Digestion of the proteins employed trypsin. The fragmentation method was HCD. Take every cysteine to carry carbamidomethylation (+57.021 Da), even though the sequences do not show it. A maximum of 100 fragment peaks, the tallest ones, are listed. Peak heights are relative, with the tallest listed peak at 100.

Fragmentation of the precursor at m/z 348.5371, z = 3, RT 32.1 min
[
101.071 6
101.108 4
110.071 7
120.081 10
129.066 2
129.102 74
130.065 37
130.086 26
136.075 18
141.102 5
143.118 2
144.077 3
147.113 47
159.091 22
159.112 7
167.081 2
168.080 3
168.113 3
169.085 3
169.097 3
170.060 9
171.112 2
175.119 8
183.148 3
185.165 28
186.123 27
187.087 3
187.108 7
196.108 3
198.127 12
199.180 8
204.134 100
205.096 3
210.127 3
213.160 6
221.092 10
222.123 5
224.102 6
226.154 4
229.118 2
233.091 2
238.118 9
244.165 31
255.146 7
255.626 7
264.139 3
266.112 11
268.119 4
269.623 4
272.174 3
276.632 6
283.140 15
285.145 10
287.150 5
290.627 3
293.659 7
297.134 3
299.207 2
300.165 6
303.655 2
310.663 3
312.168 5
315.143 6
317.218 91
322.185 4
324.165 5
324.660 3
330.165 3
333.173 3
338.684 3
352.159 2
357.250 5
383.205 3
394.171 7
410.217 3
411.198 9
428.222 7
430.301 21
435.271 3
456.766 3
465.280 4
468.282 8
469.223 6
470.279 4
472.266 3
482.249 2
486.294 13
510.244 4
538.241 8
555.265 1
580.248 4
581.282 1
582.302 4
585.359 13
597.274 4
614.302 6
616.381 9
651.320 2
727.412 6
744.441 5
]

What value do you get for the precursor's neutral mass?
It comes to 1042.589 Da, via (m/z − 1.00728) × 3.

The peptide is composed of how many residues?
9 amino acid residues.

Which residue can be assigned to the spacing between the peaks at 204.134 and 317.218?
Delta = 113.084; match: leucine or isoleucine (L/I) (residue mass 113.084).

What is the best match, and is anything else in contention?
NGKQWLLGK [almost certain, 99%]

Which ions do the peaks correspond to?
101.071 = Q immonium, 101.108 = K immonium, 129.102 = y1-H2O, 130.086 = y1-NH3, 143.118 = internal-LG-CO, 144.077 = a2, 147.113 = y1, 159.091 = W immonium, 159.112 = y3 2+, 171.112 = internal-LG, 186.123 = y2-H2O, 187.108 = y2-NH3, 204.134 = y2, 272.174 = a3, 283.140 = b3-NH3, 287.150 = internal-QW-CO, 299.207 = y3-H2O, 300.165 = b3, 315.143 = internal-QW, 317.218 = y3, 410.217 = b4-H2O, 411.198 = b4-NH3, 428.222 = b4, 430.301 = y4, 456.766 = y8-NH3 2+, 465.280 = y8 2+, 470.279 = internal-WLLG, 597.274 = b5-NH3, 614.302 = b5, 616.381 = y5, 727.412 = y6-NH3, 744.441 = y6

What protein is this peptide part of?
Oxaloacetate tautomerase FAHD2B, mitochondrial (FAHD2B, Q6P2I3), residues 201 to 209 (shared; other genes: 1).

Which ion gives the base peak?
The peak at m/z 204.134 belongs to y2, i.e. the last 2 residues (GK), charge 1+.

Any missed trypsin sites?
Yes; the enzyme missed 1, after K3.

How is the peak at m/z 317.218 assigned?
mz=317.218; ion=y3; description=the last 3 residues (LGK), charge 1+